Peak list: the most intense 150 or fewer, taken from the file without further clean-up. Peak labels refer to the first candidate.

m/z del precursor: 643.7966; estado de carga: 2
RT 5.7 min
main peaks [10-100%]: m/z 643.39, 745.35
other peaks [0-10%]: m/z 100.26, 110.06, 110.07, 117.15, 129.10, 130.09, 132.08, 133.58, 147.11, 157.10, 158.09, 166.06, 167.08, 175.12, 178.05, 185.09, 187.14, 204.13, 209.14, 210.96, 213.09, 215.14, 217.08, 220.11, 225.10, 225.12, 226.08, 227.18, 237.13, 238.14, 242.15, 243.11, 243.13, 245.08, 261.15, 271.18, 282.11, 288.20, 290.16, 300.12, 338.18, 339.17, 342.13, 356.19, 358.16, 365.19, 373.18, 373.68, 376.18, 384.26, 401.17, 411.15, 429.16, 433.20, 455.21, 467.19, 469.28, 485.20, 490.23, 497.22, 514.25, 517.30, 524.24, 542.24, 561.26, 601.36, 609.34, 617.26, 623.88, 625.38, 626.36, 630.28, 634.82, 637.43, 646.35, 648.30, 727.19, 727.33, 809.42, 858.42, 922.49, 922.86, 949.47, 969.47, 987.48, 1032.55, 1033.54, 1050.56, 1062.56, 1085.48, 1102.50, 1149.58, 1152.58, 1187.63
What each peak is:
129.10	y(1)-H2O
130.09	y(1)-NH3
147.11	y(1)
157.10	a(2)
167.08	b(2)-H2O
185.09	b(2)
204.13	y(2)
213.09	internal-PD
215.14	internal-EL-CO
217.08	internal-DE-CO
225.12	internal-EL-H2O
243.13	internal-EL
245.08	internal-DE
261.15	y(3)
282.11	b(3)-H2O
300.12	b(3)
342.13	internal-PDE
358.16	internal-DEL
373.18	y(9)++
376.18	y(4)
401.17	a(4)
411.15	b(4)-H2O
429.16	b(4)
433.20	y(5)
455.21	internal-PDEL
485.20	internal-PSAGGD
490.23	y(6)
514.25	a(5)
524.24	b(5)-H2O
542.24	b(5)
561.26	y(7)
630.28	y(8)-H2O
648.30	y(8)
727.33	y(9)-H2O
745.35	y(9)
858.42	y(10)
969.47	y(11)-H2O
987.48	y(11)
1085.48	y(12)-NH3
1102.50	y(12)
Best match: SPDELPSAGGDGGK (99%)
Formula: C52H83N15O23; Theoretical neutral mass: 1285.5786 Da; Precursor error: +0.0 ppm; Explained intensity: 26%; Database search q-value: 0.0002; Measured neutral mass: 1285.579 Da; Order not fixed by the main ion series: S1-P2

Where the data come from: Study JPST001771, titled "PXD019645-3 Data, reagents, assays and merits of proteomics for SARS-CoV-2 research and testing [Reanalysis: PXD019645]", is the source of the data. Sample conditions: material: cells. The sample was digested using trypsin. Which instrument? Orbitrap Fusion Lumos.